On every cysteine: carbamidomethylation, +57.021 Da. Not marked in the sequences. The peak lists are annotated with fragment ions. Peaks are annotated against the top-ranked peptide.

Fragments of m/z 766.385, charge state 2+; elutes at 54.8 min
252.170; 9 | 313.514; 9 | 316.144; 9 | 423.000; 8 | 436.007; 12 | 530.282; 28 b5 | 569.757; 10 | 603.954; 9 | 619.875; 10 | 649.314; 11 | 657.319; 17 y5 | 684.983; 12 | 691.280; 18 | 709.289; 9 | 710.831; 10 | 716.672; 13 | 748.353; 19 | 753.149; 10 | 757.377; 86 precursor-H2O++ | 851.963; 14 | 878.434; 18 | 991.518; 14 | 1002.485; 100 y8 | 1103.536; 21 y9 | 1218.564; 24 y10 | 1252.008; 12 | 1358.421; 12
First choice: SLLDTPTFFFGMR
P(correct): 90%
Chemical formula: C72H106N16O19S
Calculated monoisotopic mass: 1530.7541 Da
Explained intensity: 53%
Backbone bonds with an ion: 4 of 12
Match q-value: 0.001
From protein: Pyruvate carboxylase (pycA, A0A0H3JRU9)
Position in protein: 999-1011
Residues whose order the peaks leave open: S1-L3, P6-F8, F9-R13

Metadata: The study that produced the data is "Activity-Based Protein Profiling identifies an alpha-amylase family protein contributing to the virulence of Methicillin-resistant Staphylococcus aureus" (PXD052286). Taxon: Staphylococcus aureus. The sample: strain: USA300 JE2; material: cells; medium: tryptic soy agar with 100 mM MgCl2; time: 24 h growth; extract: streptavidin enrichment of probe-labelled proteins. Cleaved with trypsin. The peptide ions were fragmented by CID; the mass spectrometer was LTQ Orbitrap.